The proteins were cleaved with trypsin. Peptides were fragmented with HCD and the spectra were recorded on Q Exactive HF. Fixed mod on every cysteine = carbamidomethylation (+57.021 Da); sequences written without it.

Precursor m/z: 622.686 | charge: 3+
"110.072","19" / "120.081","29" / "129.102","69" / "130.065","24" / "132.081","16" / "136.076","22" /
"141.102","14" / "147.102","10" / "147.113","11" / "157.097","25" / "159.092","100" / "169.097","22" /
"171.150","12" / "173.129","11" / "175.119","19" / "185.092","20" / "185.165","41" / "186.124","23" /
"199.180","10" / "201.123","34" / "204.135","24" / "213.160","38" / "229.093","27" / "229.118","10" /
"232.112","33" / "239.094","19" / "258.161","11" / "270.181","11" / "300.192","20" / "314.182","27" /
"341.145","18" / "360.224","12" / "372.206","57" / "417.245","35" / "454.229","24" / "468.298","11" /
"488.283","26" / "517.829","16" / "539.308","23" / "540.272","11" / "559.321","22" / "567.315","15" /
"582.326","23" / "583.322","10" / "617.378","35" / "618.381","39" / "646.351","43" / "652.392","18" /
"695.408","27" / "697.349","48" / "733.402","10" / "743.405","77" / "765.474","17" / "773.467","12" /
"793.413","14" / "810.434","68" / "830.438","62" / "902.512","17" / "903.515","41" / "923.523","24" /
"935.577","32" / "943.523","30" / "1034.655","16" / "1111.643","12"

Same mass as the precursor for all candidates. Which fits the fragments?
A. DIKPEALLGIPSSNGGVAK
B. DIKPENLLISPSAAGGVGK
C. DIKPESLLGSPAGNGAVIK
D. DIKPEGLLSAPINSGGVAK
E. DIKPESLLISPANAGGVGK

B: DIKPENLLISPSAAGGVGK. b and y ions matched in the spectrum: 2 for A, 15 for B, 2 for C, 2 for D and 6 for E.

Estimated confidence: 99%
Peak annotations: 129.102 (y1-H2O+), 147.113 (y1+), 186.124 (y2-H2O+), 201.123 (a2+), 204.135 (y2+), 229.118 (b2+), 341.145 (internal-PEN), 360.224 (y4+), 372.206 (y9++), 417.245 (y5+), 454.229 (internal-PENL), 488.283 (y6+), 559.321 (y7+), 567.315 (internal-PENLL), 646.351 (y8+), 697.349 (b6+), 743.405 (y9+), 793.413 (b7-NH3+), 810.434 (b7+), 830.438 (y10+), 923.523 (b8+), 943.523 (y11+)